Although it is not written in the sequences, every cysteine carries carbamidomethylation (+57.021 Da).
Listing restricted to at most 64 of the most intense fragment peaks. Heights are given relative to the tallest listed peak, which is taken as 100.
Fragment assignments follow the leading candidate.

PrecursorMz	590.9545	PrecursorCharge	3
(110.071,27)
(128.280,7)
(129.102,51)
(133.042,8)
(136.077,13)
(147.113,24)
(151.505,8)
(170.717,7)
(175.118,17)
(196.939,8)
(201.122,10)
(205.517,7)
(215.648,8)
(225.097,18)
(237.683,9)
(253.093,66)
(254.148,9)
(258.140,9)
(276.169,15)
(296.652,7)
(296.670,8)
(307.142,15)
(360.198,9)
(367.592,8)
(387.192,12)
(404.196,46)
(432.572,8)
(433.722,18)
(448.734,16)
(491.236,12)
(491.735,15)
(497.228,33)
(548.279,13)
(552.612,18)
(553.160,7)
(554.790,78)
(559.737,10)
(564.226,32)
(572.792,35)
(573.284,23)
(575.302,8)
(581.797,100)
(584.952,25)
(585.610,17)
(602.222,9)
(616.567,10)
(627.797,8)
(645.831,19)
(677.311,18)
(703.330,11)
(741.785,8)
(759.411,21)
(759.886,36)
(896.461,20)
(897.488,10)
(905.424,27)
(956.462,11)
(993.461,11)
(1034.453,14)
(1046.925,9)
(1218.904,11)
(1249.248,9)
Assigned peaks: imm. H at 110.07; y1-H2O at 129.10; imm. C(cam) at 133.04; y1 at 147.11; a2 at 225.10; b2 at 253.09; y2 at 307.14; b6-H2O 2+ at 360.20; y6-NH3 2+ at 387.19; y3 at 404.20; b7 2+ at 433.72; b8 2+ at 491.24; y13 3+ at 552.61; y4 at 564.23; parent-H2O 3+ at 584.95; y10 2+ at 645.83; y5 at 677.31; y12 2+ at 759.89; y7 at 905.42
Candidate sequences:
* DHLDKKEDLICPCK 0.99
Chemical formula: C74H123N21O25S2
Precursor error: -1.3 ppm
Share of listed intensity explained: 42%
From protein: Rho-associated protein kinase 1 (ROCK1, Q13464)
Location: 1271-1284
Organism: Homo sapiens
Observed mass: 1769.842 Da
Residues the ladder does not order: L3-D4, K5-E7

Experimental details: Source species: Homo sapiens. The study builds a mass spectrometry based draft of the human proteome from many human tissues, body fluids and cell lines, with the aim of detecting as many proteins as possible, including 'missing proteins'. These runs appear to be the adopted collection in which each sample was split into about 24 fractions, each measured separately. The sample was digested using trypsin. Fragmentation method: HCD.